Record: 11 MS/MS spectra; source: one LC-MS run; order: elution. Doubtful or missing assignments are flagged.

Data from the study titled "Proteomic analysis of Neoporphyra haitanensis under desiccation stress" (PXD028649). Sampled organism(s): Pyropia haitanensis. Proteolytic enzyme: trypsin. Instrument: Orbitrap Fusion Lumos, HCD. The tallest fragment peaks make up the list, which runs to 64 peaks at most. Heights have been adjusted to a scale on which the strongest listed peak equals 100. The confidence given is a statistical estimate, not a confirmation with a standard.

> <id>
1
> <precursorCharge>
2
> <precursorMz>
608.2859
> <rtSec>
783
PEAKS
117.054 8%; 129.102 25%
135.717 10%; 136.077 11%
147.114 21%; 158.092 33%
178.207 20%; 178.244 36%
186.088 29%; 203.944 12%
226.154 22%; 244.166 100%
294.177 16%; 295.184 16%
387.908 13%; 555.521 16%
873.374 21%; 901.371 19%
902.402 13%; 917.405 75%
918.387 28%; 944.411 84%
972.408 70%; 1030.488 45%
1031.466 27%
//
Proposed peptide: NAISNDTYAPK, carrying a sodium ion in place of a proton (+21.982 Da) at an undetermined site [90%]
Protein match: Uncharacterized protein (I4F81_004135, A0ACC3BV56)
Location: 39-49
Explained peaks: 147.114 [y1], 244.166 [y2], 917.405 [y8], 1030.488 [y9], 186.088 [b2], 901.371 [b8], 972.408 [b9], 129.102 [y1-H2O], 226.154 [y2-H2O], 158.092 [a2], 873.374 [a8], 944.411 [a9], 136.077 [immonium Y]

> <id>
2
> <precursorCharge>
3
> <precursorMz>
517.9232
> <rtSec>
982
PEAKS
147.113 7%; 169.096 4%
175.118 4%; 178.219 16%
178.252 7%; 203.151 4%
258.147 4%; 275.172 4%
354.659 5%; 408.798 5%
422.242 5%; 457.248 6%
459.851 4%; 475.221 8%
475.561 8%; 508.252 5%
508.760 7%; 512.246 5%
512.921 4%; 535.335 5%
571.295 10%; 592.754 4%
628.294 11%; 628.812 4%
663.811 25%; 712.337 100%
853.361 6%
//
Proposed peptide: KPAATFIDDNPNAR and a sodium ion in place of a proton (+21.982 Da), position not fixed by the fragments [90%]
Protein match: Uncharacterized protein (I4F81_011650, A0ACC3CGW6)
Location: 72-85
Explained peaks: 175.118 [y1], 457.248 [y4], 571.295 [y5], 354.659 [y6++], 628.294 [y11++], 663.811 [y12++], 712.337 [y13++], 512.246 [prec-NH3+++]

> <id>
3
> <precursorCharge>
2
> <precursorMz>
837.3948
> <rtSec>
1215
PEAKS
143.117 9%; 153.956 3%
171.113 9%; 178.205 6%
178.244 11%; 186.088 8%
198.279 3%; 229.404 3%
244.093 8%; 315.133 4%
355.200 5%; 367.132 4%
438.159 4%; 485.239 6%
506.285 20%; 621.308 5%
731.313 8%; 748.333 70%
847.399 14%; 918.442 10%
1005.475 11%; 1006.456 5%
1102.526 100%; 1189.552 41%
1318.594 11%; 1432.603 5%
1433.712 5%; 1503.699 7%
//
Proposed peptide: AVANESPSAVPSMEER [99%]
Backbone bonds with an ion: 8 of 15
Protein match: Uncharacterized protein (I4F81_004533, A0ACC3BWP6)
Explained peaks: 748.333 [y6], 847.399 [y7], 918.442 [y8], 1005.475 [y9], 1102.526 [y10], 1189.552 [y11], 1318.594 [y12], 1503.699 [y14], 171.113 [b2], 485.239 [b5], 731.313 [y6-NH3], 143.117 [a2], 186.088 [AN internal], 244.093 [NE internal], 315.133 [ANE internal], 355.200 [PSAV internal]

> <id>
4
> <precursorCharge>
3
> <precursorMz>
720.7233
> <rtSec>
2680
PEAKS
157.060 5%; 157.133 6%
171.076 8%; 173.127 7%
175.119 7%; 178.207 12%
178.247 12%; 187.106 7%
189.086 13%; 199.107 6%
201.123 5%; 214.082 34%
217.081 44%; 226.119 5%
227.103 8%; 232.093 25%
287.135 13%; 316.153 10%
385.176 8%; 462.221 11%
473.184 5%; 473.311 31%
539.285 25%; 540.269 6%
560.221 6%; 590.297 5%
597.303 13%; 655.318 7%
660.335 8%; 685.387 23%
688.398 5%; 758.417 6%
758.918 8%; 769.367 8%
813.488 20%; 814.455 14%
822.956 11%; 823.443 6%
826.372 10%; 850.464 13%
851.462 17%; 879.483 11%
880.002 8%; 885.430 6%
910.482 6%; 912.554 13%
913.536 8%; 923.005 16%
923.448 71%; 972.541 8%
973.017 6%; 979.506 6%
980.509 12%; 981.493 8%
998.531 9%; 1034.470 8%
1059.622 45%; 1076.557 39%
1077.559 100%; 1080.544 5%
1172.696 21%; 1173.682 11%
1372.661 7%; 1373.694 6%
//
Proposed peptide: SELALEDDLIFVKPDPTKK picked at isotope +2 [90%]
Backbone bonds with an ion: 10 of 18
Protein match: Uncharacterized protein (I4F81_009572, A0ACC3CA53)
Location: 61-79
Explained peaks: 473.311 [y4], 685.387 [y6], 813.488 [y7], 912.554 [y8], 1059.622 [y9], 1172.696 [y10], 758.417 [y13++], 822.956 [y14++], 879.483 [y15++], 217.081 [b2], 189.086 [a2], 539.285 [PDPTK internal], 758.918 [y13++ iso1]

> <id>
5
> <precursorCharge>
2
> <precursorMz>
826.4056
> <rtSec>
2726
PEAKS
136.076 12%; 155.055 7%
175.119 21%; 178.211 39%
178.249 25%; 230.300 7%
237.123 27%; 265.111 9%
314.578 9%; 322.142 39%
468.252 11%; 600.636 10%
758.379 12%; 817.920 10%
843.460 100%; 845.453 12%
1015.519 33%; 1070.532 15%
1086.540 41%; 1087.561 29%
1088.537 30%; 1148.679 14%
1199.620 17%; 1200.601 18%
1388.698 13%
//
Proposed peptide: TYGMLAGDPSILEER [90%]
Backbone bonds with an ion: 6 of 14
Explained peaks: 175.119 [y1], 843.460 [y7], 1015.519 [y9], 1086.540 [y10], 1199.620 [y11], 322.142 [b3], 237.123 [a2], 136.076 [immonium Y]

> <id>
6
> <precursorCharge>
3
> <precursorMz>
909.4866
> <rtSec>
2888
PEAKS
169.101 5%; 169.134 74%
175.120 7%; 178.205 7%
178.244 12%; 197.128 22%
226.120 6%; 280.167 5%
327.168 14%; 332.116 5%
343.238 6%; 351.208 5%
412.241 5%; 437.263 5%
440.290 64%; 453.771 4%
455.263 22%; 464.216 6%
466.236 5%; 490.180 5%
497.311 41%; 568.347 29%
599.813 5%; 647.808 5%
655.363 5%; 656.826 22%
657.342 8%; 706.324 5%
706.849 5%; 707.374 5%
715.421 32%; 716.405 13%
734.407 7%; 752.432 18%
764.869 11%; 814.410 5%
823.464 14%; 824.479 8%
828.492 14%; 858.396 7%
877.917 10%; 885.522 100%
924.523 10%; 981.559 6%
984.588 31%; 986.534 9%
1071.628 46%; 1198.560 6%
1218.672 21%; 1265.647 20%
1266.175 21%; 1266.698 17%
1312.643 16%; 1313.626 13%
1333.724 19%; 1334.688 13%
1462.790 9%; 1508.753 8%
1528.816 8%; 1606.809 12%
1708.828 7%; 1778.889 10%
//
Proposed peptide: PVPAGTKPTVATGSEDFSVGLFAGPPVK [98%]
Backbone bonds with an ion: 14 of 27
Protein match: Uncharacterized protein (I4F81_004665, A0ACC3BWL1)
Location: 182-209
Explained peaks: 343.238 [y3], 440.290 [y4], 497.311 [y5], 568.347 [y6], 715.421 [y7], 828.492 [y8], 885.522 [y9], 984.588 [y10], 1071.628 [y11], 1218.672 [y12], 1333.724 [y13], 1606.809 [y16], 1778.889 [y18], 1265.647 [y26++], 197.128 [b2], 1508.753 [b16], 169.134 [a2], 226.120 [PAG internal], 327.168 [PAGT internal], 455.263 [PAGTK internal]

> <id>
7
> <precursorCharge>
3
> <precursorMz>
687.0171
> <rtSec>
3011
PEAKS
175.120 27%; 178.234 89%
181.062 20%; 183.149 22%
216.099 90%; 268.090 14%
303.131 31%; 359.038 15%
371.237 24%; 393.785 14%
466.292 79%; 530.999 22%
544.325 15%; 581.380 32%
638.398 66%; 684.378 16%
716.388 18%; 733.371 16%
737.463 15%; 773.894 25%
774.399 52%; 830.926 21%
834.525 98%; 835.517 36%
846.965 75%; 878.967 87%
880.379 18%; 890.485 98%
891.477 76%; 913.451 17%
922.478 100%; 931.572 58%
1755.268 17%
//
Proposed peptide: SQSPIDVMM(+15.99)TPPVGPLPVR with a sodium ion in place of a proton (+21.982 Da) (unlocalised) [65%]; else SQSPIDVM(+15.99)MTPPVGPLPVR with a sodium ion in place of a proton (+21.982 Da) (unlocalised) [25%]
Positional isomers that this scan does not fully resolve.
Protein match: Carbonic anhydrase (A0A075WUA8)
Location: 68-86
Explained peaks under the best match: 175.120 [y1], 371.237 [y3], 581.380 [y5], 638.398 [y6], 737.463 [y7], 834.525 [y8], 931.572 [y9], 466.292 [y9++], 773.894 [y14++], 878.967 [y16++], 922.478 [y17++], 216.099 [b2], 303.131 [b3], 880.379 [b8], 846.965 [y16-CH4SO++]

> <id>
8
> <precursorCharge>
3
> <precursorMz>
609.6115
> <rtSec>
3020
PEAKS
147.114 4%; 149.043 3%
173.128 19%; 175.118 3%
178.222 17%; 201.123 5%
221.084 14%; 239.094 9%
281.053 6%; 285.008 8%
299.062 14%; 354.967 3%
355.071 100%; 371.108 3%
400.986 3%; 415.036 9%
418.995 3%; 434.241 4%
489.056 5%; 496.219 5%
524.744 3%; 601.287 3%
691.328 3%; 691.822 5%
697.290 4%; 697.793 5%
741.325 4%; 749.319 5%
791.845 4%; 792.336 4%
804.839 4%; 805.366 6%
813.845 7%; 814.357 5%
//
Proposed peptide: SLEDSAPLVDAAADMGVK and a calcium ion in place of two protons (+37.947 Da), position not fixed by the fragments [40%]
Explained peaks: 147.114 [y1], 434.241 [y4], 691.822 [y14++], 749.319 [y15++], 813.845 [y16++], 201.123 [b2], 804.839 [y16-H2O++], 173.128 [a2]

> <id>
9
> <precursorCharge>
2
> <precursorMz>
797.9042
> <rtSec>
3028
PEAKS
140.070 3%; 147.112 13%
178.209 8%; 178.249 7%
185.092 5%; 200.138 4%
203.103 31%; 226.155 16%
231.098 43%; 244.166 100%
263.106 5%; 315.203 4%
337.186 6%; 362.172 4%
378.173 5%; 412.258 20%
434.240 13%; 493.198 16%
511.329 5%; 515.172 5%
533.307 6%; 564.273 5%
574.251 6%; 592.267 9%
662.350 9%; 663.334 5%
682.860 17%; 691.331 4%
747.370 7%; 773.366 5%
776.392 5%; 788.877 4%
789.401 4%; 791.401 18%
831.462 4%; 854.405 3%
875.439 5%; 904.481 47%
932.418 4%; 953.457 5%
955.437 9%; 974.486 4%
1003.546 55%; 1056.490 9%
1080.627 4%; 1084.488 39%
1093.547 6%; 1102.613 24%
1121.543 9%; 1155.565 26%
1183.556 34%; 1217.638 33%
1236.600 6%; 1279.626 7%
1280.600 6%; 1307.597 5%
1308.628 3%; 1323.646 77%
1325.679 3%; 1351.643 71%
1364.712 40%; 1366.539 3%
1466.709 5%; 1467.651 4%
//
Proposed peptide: TEFDVVLEEVPAPK with a sodium ion in place of a proton (+21.982 Da); the site is not settled [90%]
Explained peaks: 147.112 [y1], 244.166 [y2], 315.203 [y3], 412.258 [y4], 511.329 [y5], 662.350 [y6], 791.401 [y7], 904.481 [y8], 1003.546 [y9], 1102.613 [y10], 1217.638 [y11], 1364.712 [y12], 682.860 [y12++], 747.370 [y13++], 231.098 [b2], 378.173 [b3], 493.198 [b4], 592.267 [b5], 691.331 [b6], 1084.488 [b9], 1183.556 [b10], 1280.600 [b11], 1351.643 [b12], 226.155 [y2-H2O], 773.366 [y7-H2O], 574.251 [b5-H2O], 203.103 [a2], 663.334 [a6], 1056.490 [a9], 1155.565 [a10], 1323.646 [a12], 789.401 [prec-NH3++], 362.172 [FDV internal]

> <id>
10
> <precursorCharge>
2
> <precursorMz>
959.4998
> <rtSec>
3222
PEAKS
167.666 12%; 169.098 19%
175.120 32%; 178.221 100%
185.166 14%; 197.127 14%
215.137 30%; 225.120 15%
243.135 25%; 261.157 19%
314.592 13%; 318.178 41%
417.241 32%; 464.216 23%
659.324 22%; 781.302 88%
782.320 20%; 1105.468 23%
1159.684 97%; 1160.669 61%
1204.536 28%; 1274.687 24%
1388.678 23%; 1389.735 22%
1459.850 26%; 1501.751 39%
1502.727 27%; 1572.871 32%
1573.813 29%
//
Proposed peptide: ELTDNADPNIVIALVGNK and a sodium ion in place of a proton (+21.982 Da), position not fixed by the fragments [90%]
Protein match: Uncharacterized protein (I4F81_011293, A0ACC3CFD5)
Location: 108-125
Explained peaks: 261.157 [y2], 318.178 [y3], 417.241 [y4], 1274.687 [y12], 243.135 [b2], 781.302 [b7], 1105.468 [b10], 1204.536 [b11], 1388.678 [b13], 1501.751 [b14], 225.120 [b2-H2O], 215.137 [a2]

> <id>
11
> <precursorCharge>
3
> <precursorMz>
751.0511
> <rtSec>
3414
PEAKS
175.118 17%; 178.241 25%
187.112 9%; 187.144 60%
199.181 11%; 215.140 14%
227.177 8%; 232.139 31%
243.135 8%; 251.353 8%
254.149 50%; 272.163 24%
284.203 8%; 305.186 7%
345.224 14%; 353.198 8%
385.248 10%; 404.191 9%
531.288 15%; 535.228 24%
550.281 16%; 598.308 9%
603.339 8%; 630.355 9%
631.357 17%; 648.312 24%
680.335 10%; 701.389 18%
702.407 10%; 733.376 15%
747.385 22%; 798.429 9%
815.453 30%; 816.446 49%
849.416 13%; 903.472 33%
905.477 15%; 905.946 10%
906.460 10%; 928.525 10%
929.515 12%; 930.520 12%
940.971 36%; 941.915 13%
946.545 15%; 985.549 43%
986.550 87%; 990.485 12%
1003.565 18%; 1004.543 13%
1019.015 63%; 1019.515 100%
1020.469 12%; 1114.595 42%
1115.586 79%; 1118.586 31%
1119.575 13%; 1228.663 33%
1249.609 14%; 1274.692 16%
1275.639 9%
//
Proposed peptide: TIGVALNLESDNVGVVLMGDGR, carrying a sodium ion in place of a proton (+21.982 Da) at an undetermined site [90%]
Explained peaks: 175.118 [y1], 232.139 [y2], 404.191 [y4], 535.228 [y5], 648.312 [y6], 747.385 [y7], 903.472 [y9], 940.971 [y18++], 990.485 [y19++], 1019.015 [y20++], 215.140 [b2], 272.163 [b3], 1249.609 [b12], 550.281 [y11-NH3++], 254.149 [b3-H2O], 187.144 [a2], 1019.515 [y20++ iso1]